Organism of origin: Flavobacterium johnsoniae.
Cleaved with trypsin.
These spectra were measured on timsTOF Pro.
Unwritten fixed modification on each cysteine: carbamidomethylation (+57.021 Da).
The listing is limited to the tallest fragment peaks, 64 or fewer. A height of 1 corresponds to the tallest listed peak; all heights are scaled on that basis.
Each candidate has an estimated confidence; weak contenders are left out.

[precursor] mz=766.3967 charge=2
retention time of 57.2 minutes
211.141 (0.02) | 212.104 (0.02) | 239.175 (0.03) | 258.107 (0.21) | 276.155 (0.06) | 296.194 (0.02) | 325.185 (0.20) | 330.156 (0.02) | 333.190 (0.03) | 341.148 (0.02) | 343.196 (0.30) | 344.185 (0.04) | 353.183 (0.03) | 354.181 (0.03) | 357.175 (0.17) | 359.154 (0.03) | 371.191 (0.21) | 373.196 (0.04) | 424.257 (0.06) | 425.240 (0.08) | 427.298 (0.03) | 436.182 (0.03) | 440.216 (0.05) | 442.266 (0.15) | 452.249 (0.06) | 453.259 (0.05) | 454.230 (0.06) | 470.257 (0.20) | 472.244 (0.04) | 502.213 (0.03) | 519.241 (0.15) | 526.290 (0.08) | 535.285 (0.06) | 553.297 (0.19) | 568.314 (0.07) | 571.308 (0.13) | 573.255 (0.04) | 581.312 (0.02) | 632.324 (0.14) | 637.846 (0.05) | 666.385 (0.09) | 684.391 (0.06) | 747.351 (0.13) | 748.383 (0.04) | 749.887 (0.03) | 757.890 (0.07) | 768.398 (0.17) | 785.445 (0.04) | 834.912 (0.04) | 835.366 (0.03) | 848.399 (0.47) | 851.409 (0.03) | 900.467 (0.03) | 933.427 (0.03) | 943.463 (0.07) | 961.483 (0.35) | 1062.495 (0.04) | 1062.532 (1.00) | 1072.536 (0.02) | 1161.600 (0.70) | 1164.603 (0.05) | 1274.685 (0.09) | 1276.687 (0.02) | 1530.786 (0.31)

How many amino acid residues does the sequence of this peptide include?
The peptide has 14 residues.

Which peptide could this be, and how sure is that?
EGAIVTITDINEEK [confident]

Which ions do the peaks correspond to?
258.107 → b3
276.155 → y2
343.196 → a4
353.183 → b4-H2O
357.175 → INE internal
371.191 → b4
442.266 → a5
452.249 → b5-H2O
470.257 → b5
472.244 → y8-H2O^2
502.213 → y4-NH3
519.241 → y4
553.297 → b6-H2O
571.308 → b6
632.324 → y5
637.846 → y11^2
666.385 → b7-H2O
684.391 → b7
747.351 → y6
785.445 → b8
848.399 → y7
900.467 → b9
961.483 → y8
1062.532 → y9
1161.600 → y10
1274.685 → y11

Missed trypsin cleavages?
It has none.

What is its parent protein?
Leucine dehydrogenase (SAMN05444388_10660, A0A1M5PV76), residues 234 to 247.

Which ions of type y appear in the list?
y2, y4, y5, y6, y7, y8, y9, y10 and y11.

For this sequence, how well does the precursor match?
Calculated m/z: 766.3961; error: +0.7 ppm.